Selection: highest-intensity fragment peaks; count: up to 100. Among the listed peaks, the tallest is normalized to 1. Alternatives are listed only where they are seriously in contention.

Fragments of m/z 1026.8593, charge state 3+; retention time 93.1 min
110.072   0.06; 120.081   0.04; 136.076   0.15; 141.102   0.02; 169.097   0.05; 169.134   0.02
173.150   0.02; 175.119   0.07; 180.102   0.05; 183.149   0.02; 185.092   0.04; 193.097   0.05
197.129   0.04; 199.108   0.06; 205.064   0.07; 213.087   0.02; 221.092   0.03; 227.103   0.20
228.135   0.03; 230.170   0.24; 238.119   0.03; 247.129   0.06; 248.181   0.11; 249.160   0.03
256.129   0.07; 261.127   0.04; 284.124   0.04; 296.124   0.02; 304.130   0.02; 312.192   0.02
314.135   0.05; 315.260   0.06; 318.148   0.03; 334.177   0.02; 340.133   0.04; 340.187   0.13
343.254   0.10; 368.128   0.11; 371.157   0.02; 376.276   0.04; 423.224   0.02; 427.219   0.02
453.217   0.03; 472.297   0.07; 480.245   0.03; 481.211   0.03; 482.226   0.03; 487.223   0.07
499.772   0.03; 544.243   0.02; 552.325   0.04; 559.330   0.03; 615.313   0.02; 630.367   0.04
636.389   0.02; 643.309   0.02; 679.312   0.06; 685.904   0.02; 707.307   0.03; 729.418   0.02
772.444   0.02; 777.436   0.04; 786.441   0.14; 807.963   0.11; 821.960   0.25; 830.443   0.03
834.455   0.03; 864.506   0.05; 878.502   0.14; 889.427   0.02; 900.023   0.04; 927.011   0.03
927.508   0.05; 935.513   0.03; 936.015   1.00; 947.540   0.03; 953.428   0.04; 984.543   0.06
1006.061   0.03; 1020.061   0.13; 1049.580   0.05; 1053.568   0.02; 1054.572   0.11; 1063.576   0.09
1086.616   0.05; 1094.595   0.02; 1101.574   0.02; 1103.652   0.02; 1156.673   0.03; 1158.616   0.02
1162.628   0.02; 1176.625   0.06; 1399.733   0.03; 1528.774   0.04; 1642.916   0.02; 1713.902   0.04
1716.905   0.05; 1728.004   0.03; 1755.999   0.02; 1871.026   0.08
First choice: [+229.1629]-IESAFGLRPVASNAIDPASPELM[+15.9949]GYLD
Match confidence: almost certain
Modifications: a TMT 6/10/11-plex tag on the N-terminus and oxidation on M23
Bonds covered: 19 of 26
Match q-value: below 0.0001
Source protein: Uncharacterized protein (Synpcc7942_1434, Q31NA5)
Species: Synechococcus elongatus
Order not fixed by the main ion series: P9-A11, P20-E21, L22-Y25, L26-D27
Interpreted peaks: {"b16(2+)": 936.015, "b14(2+)": 821.960, "tag ion": 230.170, "internal PE": 227.103, "immonium Y": 136.076, "b15(2+)": 878.502, "b13(2+)": 786.441, "internal PEL": 340.187, "b18(2+)": 1020.061, "b19-18(2+)": 1054.572, "internal M[+15.9949]GY": 368.128, "b1": 343.254, "b19(2+)": 1063.576, "b16": 1871.026, "b2": 472.297, "internal PAS": 256.129, "internal PELM[+15.9949]": 487.223, "internal M[+15.9949]G": 205.064, "b21(2+)": 1176.625, "a1": 315.260, "internal PE-28": 199.108, "b17(2+)": 984.543, "y2": 247.129, "b16-17(2+)": 927.508, "internal PA": 169.097, "internal GY-28": 193.097, "b8-17": 1086.616, "internal SPE": 314.135, "internal DPA": 284.124, "immonium F": 120.081, "internal PV": 197.129, "internal LM[+15.9949]": 261.127, "b4": 630.367, "b5": 777.436, "y8": 953.428, "internal SP": 185.092, "b8(2+)": 552.325, "b6": 834.455, "internal PAS-18": 238.119, "b16-18(2+)": 927.011, "internal PASPE": 482.226, "internal GY": 221.092, "internal PELM[+15.9949]GY": 707.307, "a15": 1728.004, "internal LM[+15.9949]G": 318.148, "b3": 559.330, "b7": 947.540, "internal LM[+15.9949]GY": 481.211, "internal GYL": 334.177, "internal DPAS": 371.157, "internal PELM[+15.9949]G": 544.243, "internal DP": 213.087, "internal PA-28": 141.102, "b15": 1755.999, "internal PV-28": 169.134, "b14": 1642.916, "internal SPE-18": 296.124, "b11(2+)": 685.904, "internal SPEL": 427.219, "y8-64": 889.427, "b8": 1103.652, "b12(2+)": 729.418}

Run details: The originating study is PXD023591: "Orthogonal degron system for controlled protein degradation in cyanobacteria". Material from Synechococcus elongatus PCC 7942 = FACHB-805 was analysed. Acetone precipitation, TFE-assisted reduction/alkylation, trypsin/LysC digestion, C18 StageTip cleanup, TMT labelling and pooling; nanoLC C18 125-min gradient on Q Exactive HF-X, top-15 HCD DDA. Recorded for this sample: strain: PCC 7942; method: TMT labelling, nanoLC-MS/MS Q Exactive HF-X, HCD DDA; mixed conditions: uninduced, 2 h induced, 4 h induced degron system (3 replicates each). Cleavage enzyme: trypsin.